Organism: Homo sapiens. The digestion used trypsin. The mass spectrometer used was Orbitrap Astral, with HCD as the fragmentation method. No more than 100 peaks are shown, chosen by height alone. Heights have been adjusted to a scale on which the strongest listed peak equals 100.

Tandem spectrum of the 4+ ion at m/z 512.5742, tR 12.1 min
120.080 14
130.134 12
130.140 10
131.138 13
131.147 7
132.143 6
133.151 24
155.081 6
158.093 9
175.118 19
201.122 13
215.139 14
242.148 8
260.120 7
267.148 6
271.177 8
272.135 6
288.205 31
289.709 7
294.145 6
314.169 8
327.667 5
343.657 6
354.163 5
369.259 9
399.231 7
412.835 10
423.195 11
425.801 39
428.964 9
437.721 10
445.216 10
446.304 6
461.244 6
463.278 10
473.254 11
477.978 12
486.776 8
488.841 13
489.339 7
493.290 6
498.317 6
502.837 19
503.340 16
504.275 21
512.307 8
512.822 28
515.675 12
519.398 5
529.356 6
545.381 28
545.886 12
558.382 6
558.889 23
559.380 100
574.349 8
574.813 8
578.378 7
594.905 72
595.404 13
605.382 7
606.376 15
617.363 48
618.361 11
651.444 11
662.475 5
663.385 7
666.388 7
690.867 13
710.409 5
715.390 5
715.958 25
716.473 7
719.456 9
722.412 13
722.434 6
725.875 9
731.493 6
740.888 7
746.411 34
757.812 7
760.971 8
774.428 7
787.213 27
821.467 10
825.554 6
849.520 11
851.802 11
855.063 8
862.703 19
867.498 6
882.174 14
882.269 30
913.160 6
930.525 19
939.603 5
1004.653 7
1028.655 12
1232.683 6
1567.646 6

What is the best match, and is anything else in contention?
- [TMTpro]-K[TMTpro]LPGIALELSELR (0.99)

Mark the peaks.
tag reporter at 130.13, tag reporter at 130.14, tag reporter at 131.14, tag reporter at 131.15, tag reporter at 132.14, tag reporter at 133.15, y1-NH3 at 158.09, y1 at 175.12, internal GIA at 242.15, y2-NH3 at 271.18, y2 at 288.21, internal ALE at 314.17, b1(2+) at 369.26, y3-H2O at 399.23, b2(2+) at 425.80, b4(2+) at 502.84, b4(2+) isotope at 503.34, y4 at 504.28, b5(2+) at 559.38, b6(2+) at 594.91, b6(2+) isotope at 595.40, y5 at 617.36, y5 isotope at 618.36, b7(2+) at 651.44, b8(2+) at 715.96, y6 at 746.41, y8 at 930.53, b4 at 1004.65

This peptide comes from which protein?
Laminin subunit alpha-1 (LAMA1, P25391), residues 1961 to 1973.